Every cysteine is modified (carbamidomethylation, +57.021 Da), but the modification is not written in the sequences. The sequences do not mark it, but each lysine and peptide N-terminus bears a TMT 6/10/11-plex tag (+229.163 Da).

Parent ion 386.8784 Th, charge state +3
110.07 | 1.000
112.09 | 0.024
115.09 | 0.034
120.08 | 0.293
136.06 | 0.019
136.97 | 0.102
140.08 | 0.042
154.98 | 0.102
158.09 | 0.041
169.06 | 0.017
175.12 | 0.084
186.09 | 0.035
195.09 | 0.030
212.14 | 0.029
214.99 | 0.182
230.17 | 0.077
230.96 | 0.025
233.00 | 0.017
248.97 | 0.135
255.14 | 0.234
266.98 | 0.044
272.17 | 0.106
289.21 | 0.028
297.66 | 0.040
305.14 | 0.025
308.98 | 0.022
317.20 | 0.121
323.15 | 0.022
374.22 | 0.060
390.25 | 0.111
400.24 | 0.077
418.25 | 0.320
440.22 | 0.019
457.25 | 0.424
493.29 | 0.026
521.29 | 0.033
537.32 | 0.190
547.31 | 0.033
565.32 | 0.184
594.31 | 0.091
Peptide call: STFHGQPR
Probability correct: 99%
Runners-up: nothing close
Elemental formula: C48[13C]4H80N15[15N]O14 | Precursor error: -0.9 ppm | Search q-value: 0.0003 | Source protein: MAP/microtubule affinity-regulating kinase 3 (MARK3, P27448) | Taxon: Homo sapiens
Ions assigned: 175.12 is y1 | 272.17 is y2 | 457.25 is y4 | 594.31 is y5 | 297.66 is y5++ | 317.20 is b1 | 418.25 is b2 | 565.32 is b3 | 158.09 is y1-NH3 | 255.14 is y2-NH3 | 440.22 is y4-NH3 | 547.31 is b3-H2O | 289.21 is a1 | 390.25 is a2 | 537.32 is a3 | 186.09 is internal GQ | 195.09 is internal HG | 323.15 is internal HGQ | 110.07 is imm. H | 112.09 is imm. R-NH3 | 120.08 is imm. F | 230.17 is whole tag

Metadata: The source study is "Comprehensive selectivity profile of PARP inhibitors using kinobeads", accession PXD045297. Sample: Homo sapiens. Digested with trypsin.